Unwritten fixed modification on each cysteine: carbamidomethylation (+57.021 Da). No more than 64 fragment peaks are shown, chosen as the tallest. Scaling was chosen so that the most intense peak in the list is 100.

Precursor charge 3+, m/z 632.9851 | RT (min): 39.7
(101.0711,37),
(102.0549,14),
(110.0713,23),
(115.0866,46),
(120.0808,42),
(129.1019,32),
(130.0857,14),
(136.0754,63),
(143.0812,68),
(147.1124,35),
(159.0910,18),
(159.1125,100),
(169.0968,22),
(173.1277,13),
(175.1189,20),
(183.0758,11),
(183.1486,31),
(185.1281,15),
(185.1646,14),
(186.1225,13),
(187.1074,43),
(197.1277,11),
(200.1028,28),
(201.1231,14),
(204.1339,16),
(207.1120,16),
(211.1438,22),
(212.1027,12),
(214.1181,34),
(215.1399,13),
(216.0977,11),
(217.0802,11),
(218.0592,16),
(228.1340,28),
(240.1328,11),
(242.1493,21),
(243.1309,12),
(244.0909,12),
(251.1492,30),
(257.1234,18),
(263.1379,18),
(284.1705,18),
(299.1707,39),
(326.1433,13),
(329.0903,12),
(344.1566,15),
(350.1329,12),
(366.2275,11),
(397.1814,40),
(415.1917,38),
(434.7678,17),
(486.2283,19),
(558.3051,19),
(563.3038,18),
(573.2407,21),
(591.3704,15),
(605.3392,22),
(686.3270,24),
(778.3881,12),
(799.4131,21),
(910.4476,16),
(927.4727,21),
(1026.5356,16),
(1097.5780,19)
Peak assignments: 147.1124 (y1) | 284.1705 (y2) | 207.1120 (y3(2+)) | 573.2407 (y4) | 686.3270 (y5) | 799.4131 (y6) | 927.4727 (y7) | 1026.5356 (y8) | 1097.5780 (y9) | 778.3881 (y13(2+)) | 143.0812 (b2) | 214.1181 (b3) | 129.1019 (y1-18) | 130.0857 (y1-17) | 910.4476 (y7-17) | 115.0866 (a2) | 186.1225 (a3) | 257.1234 (internal AQG) | 299.1707 (internal QAV) | 101.0711 (Imm-Q) | 102.0549 (Imm-E) | 110.0713 (Imm-H)
Suggested sequence: AAAQGCLQAVQILCEHK, very high, 99%
Modifications: only the fixed ones
Mass error: -0.6 ppm
Bonds covered: 12 of 16
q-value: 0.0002
Protein: Ankycorbin (RAI14, Q9P0K7)
Location: 126-142
Precursor neutral mass: 1895.933 Da
Specificity: one end was not made by the enzyme

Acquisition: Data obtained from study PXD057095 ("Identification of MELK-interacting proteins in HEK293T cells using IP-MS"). This sample is of Homo sapiens origin. Sample conditions: strain: HEK293T; material: cell lysate; extract: anti-FLAG immunoprecipitate, 3×FLAG peptide eluate; time: 48 h after transfection. The proteins underwent trypsin digestion. The spectra come from Q Exactive HF, and fragmentation was by HCD.